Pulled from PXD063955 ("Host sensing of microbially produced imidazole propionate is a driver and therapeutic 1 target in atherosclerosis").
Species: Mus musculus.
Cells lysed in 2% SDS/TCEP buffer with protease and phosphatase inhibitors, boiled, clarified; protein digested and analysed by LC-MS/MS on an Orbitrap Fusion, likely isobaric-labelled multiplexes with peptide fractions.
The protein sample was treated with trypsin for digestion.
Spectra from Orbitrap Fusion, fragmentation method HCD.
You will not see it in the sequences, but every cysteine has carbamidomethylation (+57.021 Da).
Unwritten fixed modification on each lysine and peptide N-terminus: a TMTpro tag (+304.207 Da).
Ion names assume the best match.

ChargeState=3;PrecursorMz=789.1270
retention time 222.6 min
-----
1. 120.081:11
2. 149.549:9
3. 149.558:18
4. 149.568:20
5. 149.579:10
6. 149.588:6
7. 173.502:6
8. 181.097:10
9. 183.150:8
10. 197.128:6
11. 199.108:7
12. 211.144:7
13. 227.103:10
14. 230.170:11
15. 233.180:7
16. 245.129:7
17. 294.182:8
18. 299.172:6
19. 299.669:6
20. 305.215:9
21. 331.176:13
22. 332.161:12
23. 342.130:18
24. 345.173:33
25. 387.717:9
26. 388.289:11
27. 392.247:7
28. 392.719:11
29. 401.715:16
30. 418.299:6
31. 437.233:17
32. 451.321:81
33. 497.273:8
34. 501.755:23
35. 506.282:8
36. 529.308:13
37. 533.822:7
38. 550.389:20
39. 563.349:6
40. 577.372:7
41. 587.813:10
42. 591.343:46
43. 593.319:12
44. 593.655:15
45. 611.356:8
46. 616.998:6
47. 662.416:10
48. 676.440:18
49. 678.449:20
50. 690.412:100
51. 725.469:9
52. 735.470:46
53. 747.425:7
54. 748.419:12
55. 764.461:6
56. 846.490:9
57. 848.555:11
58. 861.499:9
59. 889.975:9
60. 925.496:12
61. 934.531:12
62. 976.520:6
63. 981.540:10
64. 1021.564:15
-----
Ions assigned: y1 +K = 451.321 | y2 +V = 550.389 | y4 +GA = 678.449 | y5 +G = 735.470 | y6 +I = 848.555 | b1 +S = 392.247 | b4 +AGA = 591.343 | b5 +V = 690.412 | b7 +PF = 934.531 | b8 +S = 1021.564 | a4 = 563.349 | a5 = 662.416 | int LGQ = 299.172 | int PFS = 332.161 | int PTLGQ = 497.273 | imm F = 120.081 | tag ion = 305.215
Rank 1: SAGAVPFSPTLGQIGGAVK, probability 0.99
Modified residues: only the fixed ones | Cleavages seen: 10 of 18 | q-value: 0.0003 | Protein match: Phosphatidylinositol 4-phosphate 3-kinase C2 domain-containing subunit alpha (Pik3c2a, Q61194) | Position in protein: 1546-1564 | Taxon: Mus musculus | Observed mass: 2364.359 Da | Order not shown by the fragments: A2-A4, P6-F7, P9-Q13, G16-A17